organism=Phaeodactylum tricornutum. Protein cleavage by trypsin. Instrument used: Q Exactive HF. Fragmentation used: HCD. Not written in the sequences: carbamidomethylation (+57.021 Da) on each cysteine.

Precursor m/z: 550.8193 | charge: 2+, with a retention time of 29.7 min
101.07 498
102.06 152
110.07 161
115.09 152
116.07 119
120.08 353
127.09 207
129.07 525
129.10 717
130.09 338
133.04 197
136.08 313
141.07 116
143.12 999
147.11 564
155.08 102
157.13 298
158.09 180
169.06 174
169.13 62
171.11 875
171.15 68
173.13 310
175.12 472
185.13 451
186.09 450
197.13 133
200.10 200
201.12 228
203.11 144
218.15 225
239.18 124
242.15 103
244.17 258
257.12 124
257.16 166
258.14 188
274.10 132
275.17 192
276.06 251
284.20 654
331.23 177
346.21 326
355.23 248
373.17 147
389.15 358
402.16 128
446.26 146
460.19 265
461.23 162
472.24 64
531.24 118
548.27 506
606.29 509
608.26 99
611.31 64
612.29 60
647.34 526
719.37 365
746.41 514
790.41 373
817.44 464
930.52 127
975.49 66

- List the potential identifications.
  AVIAVVSDAQK [high]

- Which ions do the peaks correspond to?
  101.07 (Imm-Q); 129.10 (y1-H2O); 130.09 (y1-NH3); 143.12 (a2); 147.11 (y1); 171.11 (b2); 257.16 (y2-H2O); 258.14 (y2-NH3); 274.10 (int. SDA); 275.17 (y2); 284.20 (b3); 346.21 (y3); 355.23 (b4); 373.17 (int. VSDA); 402.16 (int. SDAQ); 461.23 (y4); 531.24 (y5-NH3); 548.27 (y5); 647.34 (y6); 746.41 (y7); 817.44 (y8); 930.52 (y9)

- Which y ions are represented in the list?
  y1, y2, y3, y4, y5, y6, y7, y8 and y9.

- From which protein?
  Diphosphomevalonate decarboxylase (PTTT1_LOCUS6093, A0A8J9SP24), residues 213 to 223.